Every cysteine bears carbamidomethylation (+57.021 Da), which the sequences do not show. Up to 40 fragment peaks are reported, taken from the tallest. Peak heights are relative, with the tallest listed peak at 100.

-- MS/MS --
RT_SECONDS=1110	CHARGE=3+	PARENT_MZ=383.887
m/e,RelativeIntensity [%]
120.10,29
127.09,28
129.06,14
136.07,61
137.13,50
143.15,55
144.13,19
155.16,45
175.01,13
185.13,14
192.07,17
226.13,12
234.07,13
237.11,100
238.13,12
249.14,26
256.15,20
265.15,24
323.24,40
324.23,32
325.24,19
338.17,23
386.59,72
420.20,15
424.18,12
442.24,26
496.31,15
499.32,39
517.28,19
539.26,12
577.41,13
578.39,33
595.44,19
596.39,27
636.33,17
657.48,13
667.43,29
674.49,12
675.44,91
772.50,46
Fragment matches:
136.07 imm Y
155.16 y1+
226.13 y6+++
237.11 a2+
256.15 y2+
265.15 b2+
338.17 y6++
386.59 y7++
442.24 y4+
578.39 y5+
675.44 y6+
772.50 y7+
Ranking:
- TYIPPK(+8)GETK(+8), 0.99
Modified residues: a heavy SILAC label on K6 and a heavy SILAC label on K10
Order not shown by the fragments: T1-Y2, G7-E8

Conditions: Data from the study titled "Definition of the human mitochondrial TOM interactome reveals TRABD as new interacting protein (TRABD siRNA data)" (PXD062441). The specimen is from Homo sapiens. The study maps the human mitochondrial TOM complex interactome and identifies TRABD as a new interactor. In this dataset, HEK293 cells were treated with TRABD siRNA or non-targeting siRNA, SILAC labelled, and lysates were mixed to measure the effect of TRABD knockdown on the cellular proteome, in four biological replicates with a label switch. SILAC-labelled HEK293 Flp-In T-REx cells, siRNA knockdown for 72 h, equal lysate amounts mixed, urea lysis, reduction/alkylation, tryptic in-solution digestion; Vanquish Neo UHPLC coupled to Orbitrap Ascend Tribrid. Sample details: strain: HEK293 Flp-In T-REx; material: whole cell lysate; medium: SILAC DMEM high glucose with 10% dialyzed FBS; time: 72 h after siRNA transfection; silac mix: TRABD siRNA versus non-targeting siRNA. Protease for the digest: trypsin. Instrument used: Orbitrap Ascend. Fragmentation used: HCD. Low-resolution MS/MS; allow 0.5 m/z on fragment masses.